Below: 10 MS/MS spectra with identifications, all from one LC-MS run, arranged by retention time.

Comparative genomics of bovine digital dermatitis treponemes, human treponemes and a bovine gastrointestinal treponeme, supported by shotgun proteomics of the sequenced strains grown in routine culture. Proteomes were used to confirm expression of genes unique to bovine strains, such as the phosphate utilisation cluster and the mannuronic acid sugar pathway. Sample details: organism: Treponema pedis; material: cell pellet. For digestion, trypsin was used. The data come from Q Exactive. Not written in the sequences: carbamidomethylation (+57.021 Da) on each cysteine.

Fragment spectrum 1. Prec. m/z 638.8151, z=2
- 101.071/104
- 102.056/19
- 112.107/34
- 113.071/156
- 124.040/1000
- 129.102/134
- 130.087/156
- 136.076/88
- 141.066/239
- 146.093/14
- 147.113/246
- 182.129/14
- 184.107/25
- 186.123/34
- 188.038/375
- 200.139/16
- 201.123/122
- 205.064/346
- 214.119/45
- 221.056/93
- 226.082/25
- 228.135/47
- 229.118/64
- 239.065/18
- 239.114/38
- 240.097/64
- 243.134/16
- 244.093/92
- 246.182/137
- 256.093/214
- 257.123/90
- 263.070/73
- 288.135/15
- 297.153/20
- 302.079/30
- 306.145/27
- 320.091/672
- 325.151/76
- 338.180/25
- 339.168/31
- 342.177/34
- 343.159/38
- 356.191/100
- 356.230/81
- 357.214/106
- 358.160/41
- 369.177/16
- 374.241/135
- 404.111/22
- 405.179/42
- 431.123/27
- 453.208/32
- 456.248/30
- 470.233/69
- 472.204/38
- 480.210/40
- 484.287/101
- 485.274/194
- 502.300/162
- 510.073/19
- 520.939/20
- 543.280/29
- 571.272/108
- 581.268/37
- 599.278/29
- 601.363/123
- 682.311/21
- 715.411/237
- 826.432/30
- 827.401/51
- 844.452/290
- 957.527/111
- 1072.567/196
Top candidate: GM[+15.9949]DLENVQQVK
Assignment confidence: high, 99%
Could also be: none in contention
From protein: NADH oxidase (TPE_0842, S5ZYX1) | Measured neutral mass: 1275.616 Da
Fragment matches: Imm-Q = 101.07, Imm-E = 102.06, y1-H2O = 129.10, y1-NH3 = 130.09, b2-CH4SO = 141.07, y1 = 147.11, NV-CO internal = 186.12, VQ-CO internal = 200.14, DL-CO internal = 201.12, b2 = 205.06, NV internal = 214.12, EN-H2O internal = 226.08, VQ internal = 228.14, DL internal = 229.12, LE internal = 243.13, EN internal = 244.09, y2 = 246.18, b3-CH4SO = 256.09, QQ internal = 257.12, M[+15.9949]D internal = 263.07, b3-H2O = 302.08, b3 = 320.09, ENV-H2O internal = 325.15, NVQ internal = 342.18, ENV internal = 343.16, VQQ internal = 356.19, y3-H2O = 356.23, y3-NH3 = 357.21, DLE internal = 358.16, b4-CH4SO = 369.18, y3 = 374.24, LENV internal = 456.25, NVQQ internal = 470.23, DLEN internal = 472.20, y4-H2O = 484.29, y4-NH3 = 485.27, y4 = 502.30, y5 = 601.36, y6 = 715.41, y7-H2O = 826.43, y7 = 844.45, y8 = 957.53, y9 = 1072.57

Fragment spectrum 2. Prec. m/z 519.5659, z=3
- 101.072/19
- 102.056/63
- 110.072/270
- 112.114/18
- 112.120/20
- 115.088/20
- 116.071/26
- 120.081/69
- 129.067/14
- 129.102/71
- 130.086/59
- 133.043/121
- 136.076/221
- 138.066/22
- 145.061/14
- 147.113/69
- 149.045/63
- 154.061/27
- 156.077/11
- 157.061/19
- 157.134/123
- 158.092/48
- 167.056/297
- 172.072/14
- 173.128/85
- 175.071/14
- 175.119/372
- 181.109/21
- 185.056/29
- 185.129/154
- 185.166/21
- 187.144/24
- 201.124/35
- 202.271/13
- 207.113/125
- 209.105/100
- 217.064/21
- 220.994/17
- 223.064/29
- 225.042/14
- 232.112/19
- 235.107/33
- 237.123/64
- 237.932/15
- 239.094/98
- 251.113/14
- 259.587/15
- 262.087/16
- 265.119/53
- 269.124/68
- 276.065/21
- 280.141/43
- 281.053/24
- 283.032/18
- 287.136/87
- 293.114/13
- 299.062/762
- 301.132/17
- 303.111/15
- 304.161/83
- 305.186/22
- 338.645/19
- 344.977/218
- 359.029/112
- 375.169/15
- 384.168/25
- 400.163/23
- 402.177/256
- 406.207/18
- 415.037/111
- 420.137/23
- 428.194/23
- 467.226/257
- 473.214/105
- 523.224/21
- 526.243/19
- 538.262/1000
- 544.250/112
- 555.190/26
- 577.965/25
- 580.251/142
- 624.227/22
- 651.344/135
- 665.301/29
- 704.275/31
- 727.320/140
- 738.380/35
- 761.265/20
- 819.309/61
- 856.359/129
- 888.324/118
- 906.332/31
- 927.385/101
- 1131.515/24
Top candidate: TYHAACDSIAYER
Assignment confidence: high, 99%
Could also be: none in contention
From protein: Aminotransferase (TPE_1960, S6A8U4) | Measured neutral mass: 1555.676 Da
Fragment matches: Imm-E = 102.06, Imm-H = 110.07, Imm-C(cam) = 133.04, Imm-Y = 136.08, IA-CO internal = 157.13, y1-NH3 = 158.09, SI-CO internal = 173.13, y1 = 175.12, HA-CO internal = 181.11, IA internal = 185.13, SI internal = 201.12, AY-CO internal = 207.11, HA internal = 209.11, AY internal = 235.11, a2 = 237.12, b2 = 265.12, CD internal = 276.07, HAA internal = 280.14, y2-NH3 = 287.14, YE internal = 293.11, YH internal = 301.13, AAC internal = 303.11, y2 = 304.16, b3-H2O = 384.17, b3 = 402.18, y3 = 467.23, b4 = 473.21, b5-H2O = 526.24, y4 = 538.26, b5 = 544.25, y5 = 651.34, b6 = 704.28, y6 = 738.38, b7 = 819.31, b8-H2O = 888.32, b8 = 906.33

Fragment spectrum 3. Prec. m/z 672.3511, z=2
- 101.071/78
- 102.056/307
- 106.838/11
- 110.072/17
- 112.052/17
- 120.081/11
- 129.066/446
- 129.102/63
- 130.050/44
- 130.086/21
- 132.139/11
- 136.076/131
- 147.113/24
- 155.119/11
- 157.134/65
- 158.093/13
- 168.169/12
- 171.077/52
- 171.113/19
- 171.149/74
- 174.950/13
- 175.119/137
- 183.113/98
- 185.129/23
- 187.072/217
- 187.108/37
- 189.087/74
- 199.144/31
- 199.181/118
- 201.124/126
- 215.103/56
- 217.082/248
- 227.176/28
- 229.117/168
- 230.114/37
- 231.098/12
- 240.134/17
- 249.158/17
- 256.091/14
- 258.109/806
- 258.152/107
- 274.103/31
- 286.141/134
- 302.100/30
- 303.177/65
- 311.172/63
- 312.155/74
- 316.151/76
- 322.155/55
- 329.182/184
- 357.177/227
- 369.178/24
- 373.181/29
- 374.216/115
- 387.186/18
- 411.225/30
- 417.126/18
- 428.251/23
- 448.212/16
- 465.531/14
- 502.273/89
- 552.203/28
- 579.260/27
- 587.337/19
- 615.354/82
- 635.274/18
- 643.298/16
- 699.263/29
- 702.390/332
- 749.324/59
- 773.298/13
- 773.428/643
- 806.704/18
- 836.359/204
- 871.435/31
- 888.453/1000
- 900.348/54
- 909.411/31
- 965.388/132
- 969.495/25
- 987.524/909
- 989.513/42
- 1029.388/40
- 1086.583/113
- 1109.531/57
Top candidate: AGEVVDASLQAGAR
Assignment confidence: high, 99%
Could also be: none in contention
From protein: Nitrogen regulatory protein P-II (TPE_2802, S6A9B3) | Measured neutral mass: 1342.688 Da
Fragment matches: a2 = 101.07, Imm-E = 102.06, b2 = 129.07, y1-NH3 = 158.09, VV-CO internal = 171.15, y1 = 175.12, SL-H2O internal = 183.11, GE internal = 187.07, VD-CO internal = 187.11, VV internal = 199.14, SL internal = 201.12, VD internal = 215.10, EV internal = 229.12, a3 = 230.11, DAS-H2O internal = 256.09, b3 = 258.11, DAS internal = 274.10, GEV internal = 286.14, y3 = 303.18, a4 = 329.18, b4 = 357.18, y4 = 374.22, DASL internal = 387.19, y5 = 502.27, y6 = 615.35, y7 = 702.39, y8 = 773.43, y9-NH3 = 871.44, y9 = 888.45, y10 = 987.52, y11 = 1086.58

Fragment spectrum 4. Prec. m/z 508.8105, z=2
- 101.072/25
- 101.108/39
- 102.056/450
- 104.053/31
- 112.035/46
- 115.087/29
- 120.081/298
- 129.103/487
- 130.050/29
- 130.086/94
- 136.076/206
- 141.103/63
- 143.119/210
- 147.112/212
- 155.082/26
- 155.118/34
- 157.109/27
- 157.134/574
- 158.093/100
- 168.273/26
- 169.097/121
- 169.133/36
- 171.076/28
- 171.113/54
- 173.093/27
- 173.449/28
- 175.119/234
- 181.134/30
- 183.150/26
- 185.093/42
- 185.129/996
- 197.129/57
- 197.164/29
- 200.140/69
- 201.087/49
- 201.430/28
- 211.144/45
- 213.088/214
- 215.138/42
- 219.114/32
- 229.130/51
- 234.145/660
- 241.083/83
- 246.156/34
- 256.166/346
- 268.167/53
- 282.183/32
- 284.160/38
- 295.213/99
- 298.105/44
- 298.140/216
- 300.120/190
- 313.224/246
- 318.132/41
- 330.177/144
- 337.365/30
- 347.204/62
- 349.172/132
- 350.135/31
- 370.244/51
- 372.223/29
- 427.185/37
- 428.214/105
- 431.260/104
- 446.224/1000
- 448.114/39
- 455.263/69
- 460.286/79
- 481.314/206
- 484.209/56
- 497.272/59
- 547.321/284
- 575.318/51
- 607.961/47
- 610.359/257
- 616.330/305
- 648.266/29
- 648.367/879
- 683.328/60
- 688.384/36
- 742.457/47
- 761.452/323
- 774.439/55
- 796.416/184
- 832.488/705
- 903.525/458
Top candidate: IAAITSITAR
Assignment confidence: high, 99%
Could also be: none in contention
From protein: L-serine dehydratase (sdhB, S5ZXI8) | Measured neutral mass: 1015.606 Da
Fragment matches: y1-H2O = 157.11, a2 = 157.13, y1-NH3 = 158.09, y1 = 175.12, b2 = 185.13, y2-NH3 = 229.13, y2 = 246.16, b3 = 256.17, y3-NH3 = 330.18, y3 = 347.20, y7-H2O²⁺ = 372.22, y4 = 460.29, y5 = 547.32, y6 = 648.37, y7 = 761.45, y8 = 832.49, y9 = 903.53
Likely co-fragmented peptide: KAIPAEEGLGLPDSK [z=3] - y1 = 147.11, b2 = 200.14, y2 = 234.15, b3 = 313.22, y3 = 349.17, y4 = 446.22, b5 = 481.31, b6 = 610.36, y6 = 616.33, b8 = 796.42

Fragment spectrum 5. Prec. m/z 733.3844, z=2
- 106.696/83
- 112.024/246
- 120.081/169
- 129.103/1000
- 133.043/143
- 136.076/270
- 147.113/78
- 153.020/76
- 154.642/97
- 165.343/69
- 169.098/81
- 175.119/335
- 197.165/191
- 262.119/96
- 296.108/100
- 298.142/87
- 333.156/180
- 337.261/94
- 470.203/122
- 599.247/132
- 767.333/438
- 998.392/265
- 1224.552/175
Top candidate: KLLLACPAECYK
Assignment confidence: high, 99%
Could also be: none in contention
From protein: Ferredoxin like protein (TPE_1240, S5ZU79) | Measured neutral mass: 1464.754 Da
Fragment matches: y1-H2O = 129.10, Imm-C(cam) = 133.04, Imm-Y = 136.08, y1 = 147.11, b3-H2O = 337.26, y3 = 470.20, y4 = 599.25, y6 = 767.33, y8 = 998.39, y10 = 1224.55

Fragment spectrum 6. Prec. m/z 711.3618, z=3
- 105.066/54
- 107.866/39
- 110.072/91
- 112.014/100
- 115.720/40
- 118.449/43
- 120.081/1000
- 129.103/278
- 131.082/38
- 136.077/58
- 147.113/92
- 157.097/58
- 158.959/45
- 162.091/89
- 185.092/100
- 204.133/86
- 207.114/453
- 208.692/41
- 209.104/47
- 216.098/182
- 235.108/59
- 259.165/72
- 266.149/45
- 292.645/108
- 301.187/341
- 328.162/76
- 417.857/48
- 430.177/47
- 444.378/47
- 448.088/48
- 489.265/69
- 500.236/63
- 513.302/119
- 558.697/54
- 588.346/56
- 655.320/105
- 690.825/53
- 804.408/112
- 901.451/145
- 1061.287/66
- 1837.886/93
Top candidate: FSPSVYHAVGVSPSEVTSPGK
Assignment confidence: fairly high, 90%
Could also be: none in contention
From protein: TatD family hydrolase (TPE_0558, S6A817) | Measured neutral mass: 2131.064 Da
Fragment matches: Imm-H = 110.07, Imm-F = 120.08, y1-H2O = 129.10, Imm-Y = 136.08, y1 = 147.11, VG internal = 157.10, SP internal = 185.09, y2 = 204.13, a2 = 207.11, HA internal = 209.10, b2 = 235.11, y3 = 301.19, y5 = 489.27, PSVYHA internal = 655.32, y8 = 804.41, y9 = 901.45

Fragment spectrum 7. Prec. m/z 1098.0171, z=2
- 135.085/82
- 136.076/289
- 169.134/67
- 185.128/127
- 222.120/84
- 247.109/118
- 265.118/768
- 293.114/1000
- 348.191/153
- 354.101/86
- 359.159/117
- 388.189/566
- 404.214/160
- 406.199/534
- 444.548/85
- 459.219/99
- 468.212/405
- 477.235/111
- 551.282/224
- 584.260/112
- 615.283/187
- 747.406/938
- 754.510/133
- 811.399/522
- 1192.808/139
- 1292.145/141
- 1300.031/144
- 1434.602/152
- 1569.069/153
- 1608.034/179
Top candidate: EYLALGDSGYSLDPVFSSM[+15.9949]K
Assignment confidence: fairly high, 90%
Could also be: none in contention
From protein: Serine protease (TPE_0763, S6A859) | Measured neutral mass: 2194.020 Da
Fragment matches: Imm-Y = 136.08, LA internal = 185.13, a2 = 265.12, b2 = 293.11, YLA internal = 348.19, b3-H2O = 388.19, y4-CH4SO = 404.21, b3 = 406.20, b4-H2O = 459.22, y4 = 468.21, b4 = 477.24, y5-CH4SO = 551.28, y5 = 615.28, y7-CH4SO = 747.41, y7 = 811.40

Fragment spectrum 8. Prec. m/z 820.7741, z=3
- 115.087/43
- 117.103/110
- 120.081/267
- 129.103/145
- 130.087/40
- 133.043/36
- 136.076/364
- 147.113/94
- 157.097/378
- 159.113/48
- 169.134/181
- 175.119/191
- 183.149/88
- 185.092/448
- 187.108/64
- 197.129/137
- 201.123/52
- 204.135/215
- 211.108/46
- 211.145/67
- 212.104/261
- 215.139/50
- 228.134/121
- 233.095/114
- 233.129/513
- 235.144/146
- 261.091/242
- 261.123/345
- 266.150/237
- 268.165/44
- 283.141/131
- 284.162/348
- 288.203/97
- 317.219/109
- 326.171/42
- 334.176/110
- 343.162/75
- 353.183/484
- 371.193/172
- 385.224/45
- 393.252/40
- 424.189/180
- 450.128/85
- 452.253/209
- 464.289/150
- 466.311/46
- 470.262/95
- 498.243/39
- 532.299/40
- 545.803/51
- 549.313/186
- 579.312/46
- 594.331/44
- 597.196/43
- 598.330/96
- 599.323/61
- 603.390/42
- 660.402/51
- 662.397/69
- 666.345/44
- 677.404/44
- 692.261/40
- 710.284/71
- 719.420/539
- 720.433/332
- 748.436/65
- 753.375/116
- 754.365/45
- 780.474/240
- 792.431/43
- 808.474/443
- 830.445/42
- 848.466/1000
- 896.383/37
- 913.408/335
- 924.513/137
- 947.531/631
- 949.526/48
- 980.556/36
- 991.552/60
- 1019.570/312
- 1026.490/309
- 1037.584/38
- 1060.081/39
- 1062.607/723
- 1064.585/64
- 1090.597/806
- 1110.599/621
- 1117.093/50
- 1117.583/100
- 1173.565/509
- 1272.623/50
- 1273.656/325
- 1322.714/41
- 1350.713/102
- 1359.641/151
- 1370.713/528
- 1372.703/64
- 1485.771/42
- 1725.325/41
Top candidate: VQDVRPIPNAPYYVEGIFNLR
Assignment confidence: high, 99%
Could also be: none in contention
From protein: Purine-binding chemotaxis protein (cheW-2, S6A4K9) | Measured neutral mass: 2459.300 Da
Fragment matches: Imm-F = 120.08, Imm-Y = 136.08, y1 = 175.12, PI-CO internal = 183.15, b2-NH3 = 211.11, PI internal = 211.15, PN internal = 212.10, b2 = 228.13, PY-CO internal = 233.13, PY internal = 261.12, PNA internal = 283.14, y2 = 288.20, b3 = 343.16, y3-NH3 = 385.22, PYY internal = 424.19, VRPI internal = 466.31, b10²⁺ = 545.80, y4 = 549.31, b11²⁺ = 594.33, b5 = 598.33, y5 = 662.40, y6 = 719.42, a7 = 780.47, b7 = 808.47, y7-H2O = 830.45, y7 = 848.47, y8 = 947.53, b9 = 1019.57, a10 = 1062.61, b10 = 1090.60, y9 = 1110.60, y19²⁺ = 1117.09, y10 = 1273.66, a12 = 1322.71, b12 = 1350.71, y11 = 1370.71

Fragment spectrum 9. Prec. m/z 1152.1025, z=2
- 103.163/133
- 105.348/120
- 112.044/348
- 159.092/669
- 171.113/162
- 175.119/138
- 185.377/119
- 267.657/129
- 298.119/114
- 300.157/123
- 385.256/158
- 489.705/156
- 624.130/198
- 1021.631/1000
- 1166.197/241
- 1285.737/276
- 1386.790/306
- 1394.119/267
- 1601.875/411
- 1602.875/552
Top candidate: GIEWSESGATYTPIALIEPIR
Assignment confidence: fairly high, 90%
Could also be: none in contention
From protein: DNA ligase (ligA, S5ZVM5) | Measured neutral mass: 2302.190 Da
Fragment matches: Imm-W = 159.09, b2 = 171.11, y1 = 175.12, b3 = 300.16, y3 = 385.26, y9 = 1021.63, y11 = 1285.74, y12 = 1386.79, y15 = 1601.88, y15+i = 1602.88

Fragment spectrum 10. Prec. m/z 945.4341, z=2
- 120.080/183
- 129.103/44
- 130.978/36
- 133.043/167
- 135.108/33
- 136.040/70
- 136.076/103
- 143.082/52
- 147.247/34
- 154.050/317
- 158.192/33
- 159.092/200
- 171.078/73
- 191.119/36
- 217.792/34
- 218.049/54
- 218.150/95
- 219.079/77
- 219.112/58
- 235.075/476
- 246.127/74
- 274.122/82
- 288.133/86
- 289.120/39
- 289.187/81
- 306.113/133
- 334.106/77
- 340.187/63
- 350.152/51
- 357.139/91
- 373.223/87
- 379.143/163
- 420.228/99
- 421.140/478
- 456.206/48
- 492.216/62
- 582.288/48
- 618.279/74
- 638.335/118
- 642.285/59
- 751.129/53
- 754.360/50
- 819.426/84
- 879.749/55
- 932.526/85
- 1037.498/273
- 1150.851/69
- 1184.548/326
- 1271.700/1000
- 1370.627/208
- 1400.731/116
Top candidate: SM[+15.9949]ADVWFGGGLDAFMAAK
Assignment confidence: fairly high, 90%
Could also be: none in contention
From protein: ABC transporter periplasmic substrate-binding protein (TPE_0248, S6A7V5) | Measured neutral mass: 1888.854 Da
Fragment matches: Imm-F = 120.08, y1-H2O = 129.10, Imm-W = 159.09, b2-CH4SO = 171.08, y2 = 218.15, b2 = 235.08, MAA internal = 274.12, y3 = 289.19, b3 = 306.11, M[+15.9949]AD internal = 334.11, AFM internal = 350.15, b4-CH4SO = 357.14, y4 = 420.23, b4 = 421.14, b5-CH4SO = 456.21, y6 = 638.34, b6-CH4SO = 642.29